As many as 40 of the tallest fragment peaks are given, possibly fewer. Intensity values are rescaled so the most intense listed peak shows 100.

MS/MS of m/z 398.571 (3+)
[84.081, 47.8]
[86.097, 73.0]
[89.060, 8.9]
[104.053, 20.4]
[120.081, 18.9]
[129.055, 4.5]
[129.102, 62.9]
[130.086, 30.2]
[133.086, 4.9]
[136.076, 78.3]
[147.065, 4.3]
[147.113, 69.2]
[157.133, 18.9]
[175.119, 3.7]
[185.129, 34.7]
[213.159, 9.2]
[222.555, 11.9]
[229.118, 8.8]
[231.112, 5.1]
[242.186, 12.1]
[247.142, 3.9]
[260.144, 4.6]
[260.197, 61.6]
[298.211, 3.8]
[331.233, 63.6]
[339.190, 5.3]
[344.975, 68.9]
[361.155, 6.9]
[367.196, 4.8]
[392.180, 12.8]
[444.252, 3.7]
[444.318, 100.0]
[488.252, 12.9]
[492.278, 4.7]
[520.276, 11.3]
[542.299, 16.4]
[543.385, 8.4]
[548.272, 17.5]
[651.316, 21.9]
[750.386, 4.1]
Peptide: MKLDYVLALK (confidence 0.99)
Modifications: none | Elemental formula: C56H96N12O14S | Calculated mass: 1192.6890 Da
Peak labels: 84.081 = immonium K-NH3 | 86.097 = immonium L/I | 104.053 = immonium M | 129.102 = y1-H2O | 130.086 = y1-NH3 | 136.076 = immonium Y | 147.113 = y1 | 157.133 = int LA-CO | 185.129 = int LA | 213.159 = int VL | 229.118 = int LD | 242.186 = y2-H2O | 260.144 = b2 | 260.197 = y2 | 298.211 = int LAL | 331.233 = y3 | 392.180 = int LDY | 444.318 = y4 | 488.252 = b4 | 520.276 = int KLDY | 543.385 = y5 | 651.316 = b5 | 750.386 = b6

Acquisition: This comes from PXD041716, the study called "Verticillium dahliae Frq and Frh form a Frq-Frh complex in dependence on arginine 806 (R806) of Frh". Organism: Verticillium dahliae JR2. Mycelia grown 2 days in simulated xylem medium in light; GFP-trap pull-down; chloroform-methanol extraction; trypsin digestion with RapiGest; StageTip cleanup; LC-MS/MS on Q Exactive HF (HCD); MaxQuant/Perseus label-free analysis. The sample was digested using trypsin. The mass spectrometer was Q Exactive HF. Where isotope peaks gave a fragment's charge, it was converted to its singly charged m/z.